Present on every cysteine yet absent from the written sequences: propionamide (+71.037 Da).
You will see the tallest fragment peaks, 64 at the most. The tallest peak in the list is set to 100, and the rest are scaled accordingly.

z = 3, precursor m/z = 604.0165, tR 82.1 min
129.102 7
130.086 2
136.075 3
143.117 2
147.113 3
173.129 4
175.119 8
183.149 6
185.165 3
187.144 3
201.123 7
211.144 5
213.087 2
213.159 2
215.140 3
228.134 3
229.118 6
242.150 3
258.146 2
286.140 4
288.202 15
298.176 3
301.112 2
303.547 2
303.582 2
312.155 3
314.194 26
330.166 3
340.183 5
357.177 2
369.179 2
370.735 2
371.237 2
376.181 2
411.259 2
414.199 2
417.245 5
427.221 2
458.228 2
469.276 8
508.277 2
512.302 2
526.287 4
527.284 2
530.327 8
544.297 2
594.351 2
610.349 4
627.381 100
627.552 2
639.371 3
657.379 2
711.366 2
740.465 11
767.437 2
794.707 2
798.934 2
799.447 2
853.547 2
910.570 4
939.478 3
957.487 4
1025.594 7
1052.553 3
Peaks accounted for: y1 +R (175.119) | y2 +I (288.202) | y3 +E (417.245) | y4 +L (530.327) | y5 +P (627.381) | y5^2+ (314.194) | y6 +I (740.465) | y6^2+ (370.735) | y7 +L (853.547) | y8 +G (910.570) | y9 +D (1025.594) | b2 +VQ[Deamidated] (229.118) | b3 +T (330.166) | b5 +LT (544.297) | b6 +L (657.379) | b9 +QDG (957.487) | y5-NH3 (610.349) | b3-H2O (312.155) | b5-H2O (526.287) | b6-H2O (639.371) | b9-H2O (939.478) | b10-H2O (1052.553) | a2 (201.123) | internal IP-CO (183.149) | internal TL-CO (187.144) | internal IP (211.144) | internal TL (215.140) | internal LQ (242.150) | internal DGL (286.140) | internal QDG (301.112) | internal PLE (340.183) | internal LQD (357.177) | internal LQDG (414.199)
Plausible peptides: {"VQ[Deamidated]TLTLQDGLIPLEIR": "98%"}
Formula: C81H140N20O26 | Calculated monoisotopic mass: 1809.0248 Da | Explained intensity: 78% | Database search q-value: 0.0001 | Protein match: Methanethiol oxidase (SELENBP1, Q2KJ32) | Residues: 239-254 | Organism: Bos taurus | Order not shown by the fragments: V1-Q2, L4-T5

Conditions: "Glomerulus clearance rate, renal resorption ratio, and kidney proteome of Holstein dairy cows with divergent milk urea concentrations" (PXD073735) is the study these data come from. The sample derives from Bos taurus. The sample: strain: German Holstein; material: kidney cortex and medulla; medium: total mixed ration, 15% crude protein. Digested with trypsin. Data acquired on Q Exactive HF.